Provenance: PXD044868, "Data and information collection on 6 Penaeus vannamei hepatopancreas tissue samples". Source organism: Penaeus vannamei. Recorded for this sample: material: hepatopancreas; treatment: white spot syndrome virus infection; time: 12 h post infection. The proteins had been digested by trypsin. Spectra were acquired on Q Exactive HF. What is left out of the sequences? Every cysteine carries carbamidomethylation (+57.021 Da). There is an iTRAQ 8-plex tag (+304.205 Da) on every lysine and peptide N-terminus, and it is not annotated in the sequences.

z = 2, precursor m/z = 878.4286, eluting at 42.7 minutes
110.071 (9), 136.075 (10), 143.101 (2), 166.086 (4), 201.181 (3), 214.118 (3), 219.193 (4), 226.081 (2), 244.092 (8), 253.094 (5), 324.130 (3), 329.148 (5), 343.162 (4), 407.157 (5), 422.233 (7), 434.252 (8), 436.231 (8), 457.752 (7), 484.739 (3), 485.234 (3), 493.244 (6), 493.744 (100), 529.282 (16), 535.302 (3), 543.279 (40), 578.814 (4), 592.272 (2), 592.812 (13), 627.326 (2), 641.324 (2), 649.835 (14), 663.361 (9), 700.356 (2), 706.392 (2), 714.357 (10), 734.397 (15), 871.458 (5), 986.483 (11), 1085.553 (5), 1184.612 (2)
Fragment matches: y1 = 166.086, y2 = 329.148, b1 = 434.252, b2 = 535.302, b3 = 663.361, b4 = 734.397, b5 = 871.458, b6 = 986.483, b6 2+ = 493.744, b7 = 1085.553, b7 2+ = 543.279, b8 = 1184.612, b8 2+ = 592.812, b9 2+ = 649.835, b10 2+ = 714.357, b6-H2O 2+ = 484.739, b6-NH3 2+ = 485.234, b9-NH3 2+ = 641.324, internal VN = 214.118, internal NE-H2O = 226.081, internal NE = 244.092, internal HD = 253.094, internal AHD = 324.130, internal VNE = 343.162, internal NEY = 407.157, imm. H = 110.071, imm. Y = 136.075
Peptide: ETQAHDVVNEYF
Estimated confidence: 0.99
Mods: only the fixed ones; Elemental formula: C71[13C]7H114N19[15N]O26; Calculated monoisotopic mass: 1754.8418 Da; Precursor error: +0.5 ppm; Bond coverage: 11 of 11; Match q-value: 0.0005; Source protein: 40S ribosomal protein S12 (C7M84_000487, A0A423TWD2); Position in protein: 91-102; Protein's organism: Penaeus vannamei; Termini: one end was not made by the enzyme